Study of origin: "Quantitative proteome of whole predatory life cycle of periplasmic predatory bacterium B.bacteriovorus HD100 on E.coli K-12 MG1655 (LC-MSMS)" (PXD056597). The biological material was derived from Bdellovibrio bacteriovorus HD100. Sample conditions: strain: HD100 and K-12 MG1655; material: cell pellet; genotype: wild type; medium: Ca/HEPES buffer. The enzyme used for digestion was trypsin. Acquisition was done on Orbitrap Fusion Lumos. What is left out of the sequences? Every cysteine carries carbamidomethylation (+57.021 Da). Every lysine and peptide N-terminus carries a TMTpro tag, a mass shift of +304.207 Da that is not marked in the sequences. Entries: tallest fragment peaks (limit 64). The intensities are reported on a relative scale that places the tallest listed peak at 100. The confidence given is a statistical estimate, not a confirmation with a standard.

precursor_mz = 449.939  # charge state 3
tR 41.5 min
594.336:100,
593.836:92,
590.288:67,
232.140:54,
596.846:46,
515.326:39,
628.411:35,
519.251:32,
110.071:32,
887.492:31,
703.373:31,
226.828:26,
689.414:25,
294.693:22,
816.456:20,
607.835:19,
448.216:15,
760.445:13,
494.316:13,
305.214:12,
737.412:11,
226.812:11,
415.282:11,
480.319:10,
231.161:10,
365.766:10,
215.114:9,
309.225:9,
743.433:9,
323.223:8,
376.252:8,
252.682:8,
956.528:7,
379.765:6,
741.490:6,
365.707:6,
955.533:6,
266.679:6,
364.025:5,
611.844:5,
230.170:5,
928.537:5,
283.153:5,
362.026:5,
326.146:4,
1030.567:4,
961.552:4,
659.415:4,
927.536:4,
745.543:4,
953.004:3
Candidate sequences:
1) RALIAASEGR (confidence 99%)
Mods: only the fixed ones; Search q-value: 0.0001; Species: Bdellovibrio bacteriovorus; Residues the ladder does not order: G9-R10
Fragment ions: 232.140 is y2, 448.216 is y4, 519.251 is y5, 590.288 is y6, 703.373 is y7, 816.456 is y8, 887.492 is y9, 231.161 is b1(2+), 266.679 is b2(2+), 323.223 is b3(2+), 379.765 is b4(2+), 415.282 is b5(2+), 494.316 is b7(2+), 215.114 is y2-NH3, 515.326 is b2-NH3, 628.411 is b3-NH3, 741.490 is b4-NH3, 305.214 is tag ion